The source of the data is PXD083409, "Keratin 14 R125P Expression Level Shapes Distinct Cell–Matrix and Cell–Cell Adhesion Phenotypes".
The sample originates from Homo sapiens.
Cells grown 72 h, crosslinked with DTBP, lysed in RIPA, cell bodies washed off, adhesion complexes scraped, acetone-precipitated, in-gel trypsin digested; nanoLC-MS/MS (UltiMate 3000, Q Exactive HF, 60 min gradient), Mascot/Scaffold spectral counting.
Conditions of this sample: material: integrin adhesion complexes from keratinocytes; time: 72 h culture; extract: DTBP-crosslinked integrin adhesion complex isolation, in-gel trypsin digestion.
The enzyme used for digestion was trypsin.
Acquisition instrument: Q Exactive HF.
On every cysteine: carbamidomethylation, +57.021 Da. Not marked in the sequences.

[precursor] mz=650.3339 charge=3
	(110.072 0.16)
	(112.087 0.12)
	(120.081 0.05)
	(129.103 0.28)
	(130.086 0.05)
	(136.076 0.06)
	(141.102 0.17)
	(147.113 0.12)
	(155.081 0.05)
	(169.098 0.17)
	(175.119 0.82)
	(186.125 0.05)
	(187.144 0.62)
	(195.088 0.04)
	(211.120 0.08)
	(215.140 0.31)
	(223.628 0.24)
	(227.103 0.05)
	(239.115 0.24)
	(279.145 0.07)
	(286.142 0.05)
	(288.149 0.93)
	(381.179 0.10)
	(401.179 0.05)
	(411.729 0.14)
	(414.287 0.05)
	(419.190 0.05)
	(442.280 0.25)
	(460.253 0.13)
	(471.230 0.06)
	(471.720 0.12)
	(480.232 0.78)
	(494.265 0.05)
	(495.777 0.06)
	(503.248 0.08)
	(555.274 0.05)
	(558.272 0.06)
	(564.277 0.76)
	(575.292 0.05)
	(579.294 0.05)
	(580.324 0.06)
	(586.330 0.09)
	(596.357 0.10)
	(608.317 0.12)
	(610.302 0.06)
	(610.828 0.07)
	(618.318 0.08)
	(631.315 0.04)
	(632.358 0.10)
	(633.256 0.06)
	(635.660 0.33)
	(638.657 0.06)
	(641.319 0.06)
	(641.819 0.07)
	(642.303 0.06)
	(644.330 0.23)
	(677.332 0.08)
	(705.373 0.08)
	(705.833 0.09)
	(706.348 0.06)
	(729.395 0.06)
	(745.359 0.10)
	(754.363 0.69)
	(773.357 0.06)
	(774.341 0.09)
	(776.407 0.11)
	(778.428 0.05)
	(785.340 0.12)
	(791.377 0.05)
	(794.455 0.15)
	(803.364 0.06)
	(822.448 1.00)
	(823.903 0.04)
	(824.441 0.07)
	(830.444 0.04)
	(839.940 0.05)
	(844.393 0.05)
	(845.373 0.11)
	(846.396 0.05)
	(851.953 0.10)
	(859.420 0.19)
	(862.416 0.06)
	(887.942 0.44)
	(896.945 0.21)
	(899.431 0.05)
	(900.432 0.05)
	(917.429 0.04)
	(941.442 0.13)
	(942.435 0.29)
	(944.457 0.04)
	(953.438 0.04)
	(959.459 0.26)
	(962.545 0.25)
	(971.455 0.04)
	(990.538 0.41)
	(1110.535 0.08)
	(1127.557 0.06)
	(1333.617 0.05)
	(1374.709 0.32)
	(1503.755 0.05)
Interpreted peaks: 112.09 = imm R-17 | 141.10 = int(PA-28) | 155.08 = int(PG) | 169.10 = int(PA) | 175.12 = y1 | 187.14 = a2 | 215.14 = b2 | 223.63 = y3^2 | 227.10 = int(PE) | 279.15 = y4-18^2 | 288.15 = y4^2 | 381.18 = int(PGPE) | 401.18 = int(DER) | 411.73 = b8^2 | 414.29 = a4 | 442.28 = b4 | 460.25 = b9^2 | 471.23 = y8-18^2 | 471.72 = y8-17^2 | 480.23 = y8^2 | 495.78 = b10^2 | 555.27 = y10-18^2 | 558.27 = y4-17 | 564.28 = y10^2 | 575.29 = y4 | 596.36 = b6 | 644.33 = p-18^3 | 677.33 = y12^2 | 705.83 = y13^2 | 745.36 = y14-18^2 | 754.36 = y14^2 | 773.36 = y6-18 | 774.34 = y6-17 | 791.38 = y6 | 794.46 = a8 | 822.45 = b8 | 823.90 = y15-17^2 | 844.39 = y7-18 | 845.37 = y7-17 | 859.42 = y16-17^2 | 862.42 = y7 | 887.94 = b17^2 | 941.44 = y8-18 | 942.44 = y8-17 | 959.46 = y8 | 962.55 = a10 | 990.54 = b10 | 1110.54 = y10-17 | 1127.56 = y10 | 1374.71 = b14 | 1503.76 = b15
Best candidate: TLARPGPEPAPATDERDR (confidence 0.99)
PTMs: none | Calculated mass: 1947.9763 Da | Precursor mass error: +1.9 ppm | Bond coverage: 12 of 17 | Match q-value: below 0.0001 | Species: Homo sapiens | Residues whose order the peaks leave open: T1-L2, A3-R4, P7-E8, T13-D14, R16-D17